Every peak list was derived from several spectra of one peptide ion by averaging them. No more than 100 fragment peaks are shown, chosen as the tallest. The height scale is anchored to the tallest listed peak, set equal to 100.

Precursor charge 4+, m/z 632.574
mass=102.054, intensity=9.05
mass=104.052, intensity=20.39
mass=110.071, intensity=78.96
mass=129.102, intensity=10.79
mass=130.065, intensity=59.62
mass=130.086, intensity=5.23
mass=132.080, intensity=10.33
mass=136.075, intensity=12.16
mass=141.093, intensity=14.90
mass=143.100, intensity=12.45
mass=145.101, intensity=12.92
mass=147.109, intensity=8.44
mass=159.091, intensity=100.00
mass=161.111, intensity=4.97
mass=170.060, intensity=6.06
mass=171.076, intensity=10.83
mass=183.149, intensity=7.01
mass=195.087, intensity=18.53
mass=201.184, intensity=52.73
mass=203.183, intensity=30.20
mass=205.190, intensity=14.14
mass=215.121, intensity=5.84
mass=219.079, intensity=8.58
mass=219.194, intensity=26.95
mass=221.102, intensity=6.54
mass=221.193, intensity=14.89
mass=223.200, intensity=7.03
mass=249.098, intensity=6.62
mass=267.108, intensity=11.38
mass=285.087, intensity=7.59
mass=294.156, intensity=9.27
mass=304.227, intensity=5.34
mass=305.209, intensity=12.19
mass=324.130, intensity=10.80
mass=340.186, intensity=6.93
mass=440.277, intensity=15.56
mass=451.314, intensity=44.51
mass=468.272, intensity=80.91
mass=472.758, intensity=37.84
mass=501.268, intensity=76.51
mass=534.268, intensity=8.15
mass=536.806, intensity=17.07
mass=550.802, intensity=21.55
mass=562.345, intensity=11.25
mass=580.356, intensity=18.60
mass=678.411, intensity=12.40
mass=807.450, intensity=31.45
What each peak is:
* 102.054 = E immonium
* 104.052 = M immonium
* 110.071 = H immonium
* 136.075 = Y immonium
* 159.091 = W immonium
* 195.087 = HG internal
* 249.098 = EH-H2O internal
* 267.108 = EH internal
* 294.156 = HGV internal
* 305.209 = whole tag
* 324.130 = EHG internal
* 340.186 = PIE internal
* 440.277 = a(1)+
* 451.314 = y(1)+
* 468.272 = b(1)+
* 472.758 = b(5)++
* 501.268 = b(6)++
* 534.268 = PIEHG internal
* 550.802 = b(7)++
* 562.345 = y(2)-H2O+
* 580.356 = y(2)+
* 678.411 = b(3)+
* 807.450 = b(4)+
Proposed peptide: (itraq8)-YPIEHGVVSNWDDMEK(itraq8), near certain, 99%
Modified residues: an iTRAQ 8-plex tag on the N-terminus and an iTRAQ 8-plex tag on K16 | Monoisotopic mass: 2526.2674 Da | Order not shown by the fragments: P2-I3, V8-M14

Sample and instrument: The sample is from Arabidopsis thaliana. Precursor fragmentation: HCD.